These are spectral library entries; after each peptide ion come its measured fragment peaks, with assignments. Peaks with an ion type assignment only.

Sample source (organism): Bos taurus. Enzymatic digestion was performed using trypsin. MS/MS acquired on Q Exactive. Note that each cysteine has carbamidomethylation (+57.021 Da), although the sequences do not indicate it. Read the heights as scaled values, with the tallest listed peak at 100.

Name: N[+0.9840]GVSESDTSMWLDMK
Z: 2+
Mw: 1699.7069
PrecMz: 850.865
MZ: [1213.528,1429.602,278.155,506.267,244.130,1126.496,692.346,393.182,272.125,1342.568,1011.467,910.419,129.103,470.190,341.147,823.388,359.157,173.056,147.113]
rel_int: [100,88,50,46,46,45,45,42,41,38,31,27,21,20,19,18,18,17,16]
ann: ["y10","y12","y2","y4","a3","y9","y5","y3","b3","y11","y8","y7","y1-H2O","b5-H2O","b4-H2O","y6","b4","b2","y1"]
Estimated probability: 0.98